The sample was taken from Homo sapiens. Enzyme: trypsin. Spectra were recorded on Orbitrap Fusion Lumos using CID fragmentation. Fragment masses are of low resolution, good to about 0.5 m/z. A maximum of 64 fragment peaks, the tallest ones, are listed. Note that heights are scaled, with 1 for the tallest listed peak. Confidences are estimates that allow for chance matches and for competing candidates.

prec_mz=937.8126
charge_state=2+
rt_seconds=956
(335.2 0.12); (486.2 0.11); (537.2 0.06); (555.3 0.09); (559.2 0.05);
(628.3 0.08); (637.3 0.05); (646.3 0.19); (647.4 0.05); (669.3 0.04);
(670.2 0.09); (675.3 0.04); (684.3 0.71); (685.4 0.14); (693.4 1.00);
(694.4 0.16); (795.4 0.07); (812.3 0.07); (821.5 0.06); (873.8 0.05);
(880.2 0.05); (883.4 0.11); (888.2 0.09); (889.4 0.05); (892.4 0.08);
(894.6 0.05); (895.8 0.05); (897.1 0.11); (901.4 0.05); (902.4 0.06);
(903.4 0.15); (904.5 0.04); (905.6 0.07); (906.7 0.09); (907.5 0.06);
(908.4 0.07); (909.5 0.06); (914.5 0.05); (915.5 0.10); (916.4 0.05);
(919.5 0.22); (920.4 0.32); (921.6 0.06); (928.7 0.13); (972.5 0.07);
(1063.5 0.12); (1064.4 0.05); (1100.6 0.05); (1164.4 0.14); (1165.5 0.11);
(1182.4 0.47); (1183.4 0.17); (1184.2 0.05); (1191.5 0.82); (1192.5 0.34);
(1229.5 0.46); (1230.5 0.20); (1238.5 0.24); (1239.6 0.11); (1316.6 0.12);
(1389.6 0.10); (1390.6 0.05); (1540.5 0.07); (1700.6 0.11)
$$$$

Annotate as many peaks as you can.
m/z 1191.5: b_9
m/z 684.3: y_5
m/z 1229.5: y_9
m/z 1192.5: b_9 iso1
m/z 1230.5: y_9 iso1
m/z 646.3: b_5
m/z 903.4: b_7
m/z 685.4: y_5 iso1
m/z 928.7: precursor-H2O^2+
m/z 1063.5: b_8
m/z 1316.6: y_10
m/z 335.2: y_2
m/z 1700.6: b_13
m/z 486.2: y_3
m/z 1389.6: b_11
m/z 628.3: b_5-H2O
m/z 1540.5: b_12
m/z 812.3: y_6
m/z 972.5: y_7
m/z 795.4: y_6-NH3
m/z 647.4: b_5 iso1
m/z 1064.4: b_8 iso1
m/z 559.2: b_4
m/z 1390.6: b_11 iso1
m/z 904.5: b_7 iso1

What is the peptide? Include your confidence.
THC[Carbamidomethyl]C[Carbamidomethyl]SPC[Carbamidomethyl]C[Carbamidomethyl]QPTC[Trioxidation]C[Carbamidomethyl]R [90%]

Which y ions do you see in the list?
y2, y3, y5, y6, y7, y9 and y10.

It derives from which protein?
Keratin-associated protein 9-3 (KRTAP9-3, Q9BYQ3), residues 2 to 15 (shared; other genes: 6).